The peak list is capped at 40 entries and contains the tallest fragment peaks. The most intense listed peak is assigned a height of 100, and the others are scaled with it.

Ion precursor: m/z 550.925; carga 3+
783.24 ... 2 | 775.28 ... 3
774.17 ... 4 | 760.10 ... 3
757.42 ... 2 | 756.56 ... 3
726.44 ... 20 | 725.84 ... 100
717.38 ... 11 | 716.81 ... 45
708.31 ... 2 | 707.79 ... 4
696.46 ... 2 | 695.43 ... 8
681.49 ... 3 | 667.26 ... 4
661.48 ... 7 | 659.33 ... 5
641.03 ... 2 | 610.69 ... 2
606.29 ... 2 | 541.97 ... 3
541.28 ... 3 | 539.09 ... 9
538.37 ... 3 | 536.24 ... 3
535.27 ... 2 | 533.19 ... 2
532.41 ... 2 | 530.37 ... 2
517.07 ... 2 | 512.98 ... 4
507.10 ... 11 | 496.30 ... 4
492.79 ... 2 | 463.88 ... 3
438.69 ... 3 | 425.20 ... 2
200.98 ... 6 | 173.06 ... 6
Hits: {"TVETHEGTEIEYDK": "90%"}
Mods: none; Elemental formula: C70H107N17O29; Calculated monoisotopic mass: 1649.7421 Da; Bonds covered: 5 of 13; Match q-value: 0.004; Source protein: Flavin-dependent pyridine nucleotideoxidoreductase (noxA, Q9HP48)
Labelled peaks:
| m/z | ion |
|---|---|
| 425.20 | y3 |
| 667.26 | y5 |
| 661.48 | y11++ |
| 725.84 | y12++ |
| 200.98 | b2 |
| 492.79 | b9++ |
| 695.43 | b12++ |
| 536.24 | y4-H2O |
| 716.81 | y12-H2O++ |
| 173.06 | a2 |

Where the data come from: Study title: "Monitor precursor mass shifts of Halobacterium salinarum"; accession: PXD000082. Organisms in this study: Halobacterium salinarum and Homo sapiens. The sample: strain: NRC-1; material: gas vesicle-depleted cell lysate; medium: complex Halobacterium medium with trace metals (CM+). The sample was digested using trypsin. The spectra come from LTQ Orbitrap, and fragmentation was by CID. Fragments were measured at unit resolution, so match them within 0.5 m/z.